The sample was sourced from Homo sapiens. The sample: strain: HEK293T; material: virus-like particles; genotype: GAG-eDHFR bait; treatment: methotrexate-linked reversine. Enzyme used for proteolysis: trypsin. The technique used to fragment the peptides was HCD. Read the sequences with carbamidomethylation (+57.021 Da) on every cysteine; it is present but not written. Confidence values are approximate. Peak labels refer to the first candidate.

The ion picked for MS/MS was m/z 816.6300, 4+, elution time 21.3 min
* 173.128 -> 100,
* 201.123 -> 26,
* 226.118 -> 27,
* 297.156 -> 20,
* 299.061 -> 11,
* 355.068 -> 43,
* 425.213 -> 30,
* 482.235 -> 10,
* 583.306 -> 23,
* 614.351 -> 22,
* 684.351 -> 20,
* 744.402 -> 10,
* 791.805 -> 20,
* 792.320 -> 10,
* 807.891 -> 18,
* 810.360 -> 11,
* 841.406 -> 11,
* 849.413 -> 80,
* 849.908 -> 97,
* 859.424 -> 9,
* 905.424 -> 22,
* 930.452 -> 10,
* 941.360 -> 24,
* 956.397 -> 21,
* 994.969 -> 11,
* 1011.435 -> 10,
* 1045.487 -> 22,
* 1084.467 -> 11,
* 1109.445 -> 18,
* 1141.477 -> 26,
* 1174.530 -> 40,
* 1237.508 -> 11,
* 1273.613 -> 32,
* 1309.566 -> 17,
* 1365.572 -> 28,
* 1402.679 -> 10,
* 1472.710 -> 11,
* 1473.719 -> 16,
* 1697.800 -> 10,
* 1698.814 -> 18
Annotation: 173.128 a2; 201.123 b2; 226.118 internal-QP; 297.156 internal-PAQ; 425.213 y11^3; 482.235 internal-QQPQ; 744.402 y6; 841.406 y7-18; 849.413 y15^2; 849.908 y15^2+i; 859.424 y7; 930.452 y8; 956.397 b9; 1045.487 y9; 1084.467 b10; 1141.477 b11; 1174.530 y10; 1273.613 y11; 1309.566 b13; 1472.710 y13; 1473.719 y13+i; 1697.800 y15; 1698.814 y15+i
Match: TVDTDSHAEQGPAQQPQAQVEDADAFEHIK via the M+1 peak
Probability: 0.90
Chemical formula: C137H208N40O53
Theoretical neutral mass: 3261.4810 Da
Intensity explained: 68%
Source protein: Midasin (MDN1, Q9NU22)
Organism: Homo sapiens
Order not fixed by the main ion series: T1-V2, D3-E9, P12-A13, P16-Q17, A18-Q19, A25-K30